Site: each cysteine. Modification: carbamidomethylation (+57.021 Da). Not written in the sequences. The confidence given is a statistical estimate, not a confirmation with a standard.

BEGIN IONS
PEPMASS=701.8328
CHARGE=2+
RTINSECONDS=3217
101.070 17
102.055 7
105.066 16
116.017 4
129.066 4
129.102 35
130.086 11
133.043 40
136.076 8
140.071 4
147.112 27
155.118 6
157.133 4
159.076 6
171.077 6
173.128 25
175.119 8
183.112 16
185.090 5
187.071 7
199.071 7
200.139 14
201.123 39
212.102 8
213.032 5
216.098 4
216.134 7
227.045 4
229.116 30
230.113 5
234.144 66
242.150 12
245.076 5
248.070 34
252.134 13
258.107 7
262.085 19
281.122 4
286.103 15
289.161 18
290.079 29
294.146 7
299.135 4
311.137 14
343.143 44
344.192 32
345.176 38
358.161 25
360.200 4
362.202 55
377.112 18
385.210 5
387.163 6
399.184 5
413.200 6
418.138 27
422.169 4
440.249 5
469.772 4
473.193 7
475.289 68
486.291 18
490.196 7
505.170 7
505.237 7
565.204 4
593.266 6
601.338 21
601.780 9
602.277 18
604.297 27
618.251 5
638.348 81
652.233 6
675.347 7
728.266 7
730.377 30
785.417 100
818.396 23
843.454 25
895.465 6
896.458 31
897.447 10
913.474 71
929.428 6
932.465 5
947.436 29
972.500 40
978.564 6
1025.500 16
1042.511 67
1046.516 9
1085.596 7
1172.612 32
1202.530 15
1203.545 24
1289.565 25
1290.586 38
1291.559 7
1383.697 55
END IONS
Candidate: ISCEQFYIQSK
P(correct): 90%
Modified residues: only the fixed ones; Elemental formula: C62H95N15O20S; Precursor error: -6.3 ppm; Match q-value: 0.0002; Protein match: Glycerol-3-phosphate dehydrogenase (Gpo3, Q8MR87); Protein positions: 263-273; Species: Drosophila melanogaster
Assigned peaks: 785.417 y6 | 638.348 y5 | 913.474 y7 | 475.289 y4 | 1042.511 y8 | 234.144 y2 | 362.202 y3 | 343.143 b3-H2O | 133.043 imm(C(cam)) | 201.123 b2 | 345.176 y3-NH3 | 129.102 y1-H2O | 248.070 int SC | 344.192 y3-H2O | 896.458 y7-NH3 | 290.079 int CE | 147.112 y1 | 418.138 int CEQ | 173.128 a2 | 1289.565 y10 | 262.085 int CE-CO | 377.112 int SCE | 101.070 imm(Q) | 1025.500 y8-NH3 | 183.112 b2-H2O | 1202.530 y9 | 311.137 int FY | 242.150 int IQ | 130.086 y1-NH3 | 601.780 y9²⁺ | 136.076 imm(Y) | 102.055 imm(E) | 258.107 int EQ | 490.196 b4 | 216.134 y2-H2O | 505.170 int SCEQ | 593.266 y9-NH3²⁺ | 895.465 y7-H2O | 230.113 int EQ-CO | 618.251 b5 | 565.204 int CEQF | 216.098 int QS

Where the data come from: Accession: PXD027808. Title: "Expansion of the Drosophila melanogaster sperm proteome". The specimen is from Drosophila melanogaster. Sample details: strain: w1118; material: sperm from seminal vesicles; time: 7 days old; medium: cornmeal medium. Digestion was done with trypsin. Acquisition instrument: Q Exactive.